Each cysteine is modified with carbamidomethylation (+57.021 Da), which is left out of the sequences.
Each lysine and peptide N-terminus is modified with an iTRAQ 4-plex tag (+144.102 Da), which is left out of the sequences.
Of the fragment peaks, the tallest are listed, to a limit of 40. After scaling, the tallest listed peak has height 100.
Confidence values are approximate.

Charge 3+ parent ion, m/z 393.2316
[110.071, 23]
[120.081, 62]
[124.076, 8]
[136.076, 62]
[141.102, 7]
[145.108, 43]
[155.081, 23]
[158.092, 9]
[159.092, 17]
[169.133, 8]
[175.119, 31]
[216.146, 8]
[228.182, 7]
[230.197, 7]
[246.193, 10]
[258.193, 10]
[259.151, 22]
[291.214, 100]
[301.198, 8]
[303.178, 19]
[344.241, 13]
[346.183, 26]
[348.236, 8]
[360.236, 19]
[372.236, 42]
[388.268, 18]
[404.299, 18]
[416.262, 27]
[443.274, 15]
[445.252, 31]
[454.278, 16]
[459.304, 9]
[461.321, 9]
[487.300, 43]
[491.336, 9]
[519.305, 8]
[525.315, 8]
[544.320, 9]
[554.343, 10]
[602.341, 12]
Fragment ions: 175.119 = y1 +R; 346.183 = y3 +GN; 445.252 = y4 +V; 544.320 = y5 +V; 216.146 = b1 +A; 303.178 = b2 +S; 416.262 = b3 +I; 487.300 = b4 +A; 158.092 = y1-NH3; 388.268 = a3; 459.304 = a4; 120.081 = imm(F); 145.108 = whole tag
Best match: ASIAFVVGNR
Estimated probability: 99%
Competing matches: none
Monoisotopic mass: 1176.6737 Da; Mass error: -0.6 ppm; Matched intensity: 40%; Backbone bonds with an ion: 8 of 9; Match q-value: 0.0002; Source protein: Sperm-associated antigen 17 (Spag17, Q5S003); Residues: 33-42; Species: Mus musculus; Precursor neutral mass: 1176.673 Da; Residues the ladder does not order: G8-N9

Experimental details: The biological material was derived from Mus musculus. Recorded for this sample: material: sperm; itraq mix: Cmtm4 knockout and wild type. The sample was digested using trypsin. Instrument used: Q Exactive.